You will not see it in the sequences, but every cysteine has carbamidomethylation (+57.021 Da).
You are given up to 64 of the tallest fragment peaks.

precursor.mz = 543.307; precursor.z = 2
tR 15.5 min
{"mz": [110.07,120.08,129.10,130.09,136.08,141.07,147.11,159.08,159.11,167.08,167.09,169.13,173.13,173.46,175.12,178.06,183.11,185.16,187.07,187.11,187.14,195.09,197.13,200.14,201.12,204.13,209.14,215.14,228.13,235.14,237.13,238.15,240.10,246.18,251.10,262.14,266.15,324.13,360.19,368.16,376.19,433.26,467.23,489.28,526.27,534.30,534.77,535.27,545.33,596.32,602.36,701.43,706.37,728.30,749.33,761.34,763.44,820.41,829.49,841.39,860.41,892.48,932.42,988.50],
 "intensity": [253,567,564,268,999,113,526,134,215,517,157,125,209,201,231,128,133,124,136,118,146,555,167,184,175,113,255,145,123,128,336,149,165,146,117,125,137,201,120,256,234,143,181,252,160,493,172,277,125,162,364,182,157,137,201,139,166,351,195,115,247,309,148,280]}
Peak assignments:
mz,ion
175.12,y1 +R
376.19,y4 +SGG
489.28,y5 +L
602.36,y6 +L
701.43,y7 +V
829.49,y8 +Q
240.10,b2-NH3
368.16,b3-NH3
467.23,b4-NH3
534.30,precursor-H2O^2
Possible peptides:
1. QQQVLLSGGR (prob. 0.99)
Modifications: none; Formula: C45H80N16O15; Calculated mass: 1084.5989 Da; Matched intensity: 17%; Bond coverage: 6 of 9; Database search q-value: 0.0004; Order not fixed by the main ion series: S7-G9

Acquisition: Enzyme used for proteolysis: trypsin. For these measurements the instrument was Orbitrap Fusion and fragmentation was done by HCD.